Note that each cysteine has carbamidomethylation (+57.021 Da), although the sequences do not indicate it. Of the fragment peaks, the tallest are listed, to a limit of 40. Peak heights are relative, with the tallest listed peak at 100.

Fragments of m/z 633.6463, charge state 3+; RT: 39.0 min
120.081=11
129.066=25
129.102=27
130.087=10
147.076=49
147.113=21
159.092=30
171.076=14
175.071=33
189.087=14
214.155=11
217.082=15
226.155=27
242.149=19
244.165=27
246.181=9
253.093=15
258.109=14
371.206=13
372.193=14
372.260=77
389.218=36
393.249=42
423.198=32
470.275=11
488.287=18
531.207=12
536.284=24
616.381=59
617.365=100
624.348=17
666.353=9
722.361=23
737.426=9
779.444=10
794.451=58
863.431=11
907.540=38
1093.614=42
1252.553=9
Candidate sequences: {"SSTDDSNVWIGLHDPKK": "99%"}
Modifications: none | Backbone bonds with an ion: 8 of 16 | Protein: Lithostathine-1-beta (REG1B, P48304) | Protein positions: 91-107 | Protein's organism: Homo sapiens | Precursor neutral mass: 1897.917 Da
Matched peaks: y1 = 147.113, y3 = 372.260, y5 = 624.348, y6 = 737.426, y7 = 794.451, y8 = 907.540, y9 = 1093.614, b2 = 175.071, y1-H2O = 129.102, y1-NH3 = 130.087, y7-NH3^2+ = 389.218, b3-H2O = 258.109, a2 = 147.076, internal-ST-H2O = 171.076, internal-ST = 189.087, internal-TD = 217.082, internal-PK = 226.155, internal-HD = 253.093, internal-GLHD = 423.198, internal-WIGL = 470.275, Imm-W = 159.092

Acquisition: Sample species: Homo sapiens. Precursors were fragmented using HCD.